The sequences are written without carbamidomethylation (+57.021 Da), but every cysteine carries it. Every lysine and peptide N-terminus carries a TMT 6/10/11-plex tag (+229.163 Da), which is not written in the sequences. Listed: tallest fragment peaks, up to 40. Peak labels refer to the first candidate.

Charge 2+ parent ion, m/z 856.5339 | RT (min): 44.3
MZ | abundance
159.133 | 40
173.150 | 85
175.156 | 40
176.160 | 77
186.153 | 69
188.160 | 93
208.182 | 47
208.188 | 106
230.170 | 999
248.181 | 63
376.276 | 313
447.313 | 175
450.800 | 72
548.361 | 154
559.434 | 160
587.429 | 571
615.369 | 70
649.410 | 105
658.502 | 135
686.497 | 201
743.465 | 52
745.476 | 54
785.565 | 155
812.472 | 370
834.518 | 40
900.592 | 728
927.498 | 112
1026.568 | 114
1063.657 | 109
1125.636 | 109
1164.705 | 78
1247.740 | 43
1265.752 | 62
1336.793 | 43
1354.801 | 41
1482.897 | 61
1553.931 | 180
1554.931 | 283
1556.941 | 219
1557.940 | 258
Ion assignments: y1 376.276; y2 447.313; y3 548.361; y4 649.410; y5 812.472; y6 927.498; y7 1026.568; y8 1125.636; b1 587.429; b2 686.497; b3 785.565; b4 900.592; b4(2+) 450.800; b5 1063.657; b6 1164.705; b7 1265.752; b8 1336.793; b7-H2O 1247.740; a1 559.434; a2 658.502; cleaved tag 230.170
Leading candidate: KVVDYTTAK
Confidence: confident, 99%
Modified residues: only the fixed ones
Formula: C70[13C]12H137N14[15N]3O21
Monoisotopic mass: 1711.0489 Da
Precursor error: +2.6 ppm
Backbone bonds with an ion: 8 of 8
Taxon: Homo sapiens
Neutral mass: 1711.053 Da
Order not fixed by the main ion series: none

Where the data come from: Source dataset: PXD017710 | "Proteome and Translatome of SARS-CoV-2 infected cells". Sample: Homo sapiens. Conditions of this sample: run type: fraction series; material: cells; fraction: 6. enzyme=trypsin. Measured on Q Exactive HF (HCD).